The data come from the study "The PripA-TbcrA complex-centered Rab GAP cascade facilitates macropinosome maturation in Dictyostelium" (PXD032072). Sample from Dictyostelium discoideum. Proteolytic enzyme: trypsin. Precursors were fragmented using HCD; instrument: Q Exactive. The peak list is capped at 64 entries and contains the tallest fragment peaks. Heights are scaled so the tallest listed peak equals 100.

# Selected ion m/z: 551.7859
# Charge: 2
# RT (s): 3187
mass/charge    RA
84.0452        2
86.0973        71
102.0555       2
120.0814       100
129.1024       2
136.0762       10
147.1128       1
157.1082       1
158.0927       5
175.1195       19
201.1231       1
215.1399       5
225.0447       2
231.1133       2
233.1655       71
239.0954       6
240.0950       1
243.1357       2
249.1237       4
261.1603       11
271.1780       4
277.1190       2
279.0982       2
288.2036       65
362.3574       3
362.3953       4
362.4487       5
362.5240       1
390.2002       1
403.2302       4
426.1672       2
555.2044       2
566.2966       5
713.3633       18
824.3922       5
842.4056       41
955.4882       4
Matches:
  FIEFYDIR [99%]
Calculated mass: 1101.5495 Da
Mass error: +7.0 ppm
Explained intensity: 94%
Organism: Dictyostelium discoideum
Residues the ladder does not order: none
Labelled peaks: E-H2O immonium 84.05, L/I immonium 86.10, E immonium 102.06, F immonium 120.08, Y immonium 136.08, y1-H2O 157.11, y1-NH3 158.09, y1 175.12, internal IE-CO 215.14, a2 233.17, internal IE 243.14, internal EF-CO 249.12, b2 261.16, y2-NH3 271.18, internal EF 277.12, internal YD 279.10, y2 288.20, b3 390.20, y3 403.23, internal FYD 426.17, y4 566.30, y5 713.36, y6-H2O 824.39, y6 842.41, y7 955.49